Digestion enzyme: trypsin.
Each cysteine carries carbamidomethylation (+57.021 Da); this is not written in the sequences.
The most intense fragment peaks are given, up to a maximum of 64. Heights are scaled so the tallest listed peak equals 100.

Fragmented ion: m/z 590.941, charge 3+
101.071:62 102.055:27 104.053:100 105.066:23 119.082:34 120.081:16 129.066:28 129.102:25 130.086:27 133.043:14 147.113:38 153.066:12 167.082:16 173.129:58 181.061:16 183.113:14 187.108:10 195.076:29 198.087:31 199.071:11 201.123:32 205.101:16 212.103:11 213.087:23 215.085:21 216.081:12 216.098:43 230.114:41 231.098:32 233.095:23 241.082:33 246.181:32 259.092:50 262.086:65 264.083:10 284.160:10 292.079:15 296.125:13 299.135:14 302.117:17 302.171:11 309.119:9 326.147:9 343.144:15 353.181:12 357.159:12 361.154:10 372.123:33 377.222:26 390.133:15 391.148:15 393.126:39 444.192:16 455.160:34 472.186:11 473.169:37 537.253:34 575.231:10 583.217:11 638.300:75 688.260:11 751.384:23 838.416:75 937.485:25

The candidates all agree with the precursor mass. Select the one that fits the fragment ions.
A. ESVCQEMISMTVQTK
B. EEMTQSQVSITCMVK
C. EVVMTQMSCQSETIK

Final answer: B, EEMTQSQVSITCMVK. Compare the matched b and y ions: 1 for A, 10 for B and 1 for C.

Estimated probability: 0.99
Fragment assignments:
* 101.07 = immonium Q
* 102.06 = a1
* 104.05 = immonium M
* 129.10 = y1-H2O
* 130.09 = y1-NH3
* 133.04 = immonium C(cam)
* 147.11 = y1
* 173.13 = int SI-CO
* 183.11 = int SI-H2O
* 187.11 = int VS
* 198.09 = int QS-H2O
* 201.12 = int SI
* 205.10 = int MT-CO
* 212.10 = int TQ-H2O
* 215.09 = int MT-H2O
* 216.10 = int QS
* 230.11 = int TQ
* 231.10 = a2
* 233.10 = int MT
* 241.08 = b2-H2O
* 246.18 = y2
* 259.09 = b2
* 262.09 = int TC
* 264.08 = int CM-CO
* 284.16 = int SIT-H2O
* 292.08 = int CM
* 302.17 = int SIT
* 343.14 = int MTQ-H2O
* 361.15 = int MTQ
* 372.12 = b3-H2O
* 377.22 = y3
* 390.13 = b3
* 391.15 = int CMV
* 393.13 = int TCM
* 473.17 = b4-H2O
* 537.25 = y4
* 638.30 = y5
* 688.26 = b6-H2O
* 751.38 = y6
* 838.42 = y7
* 937.49 = y8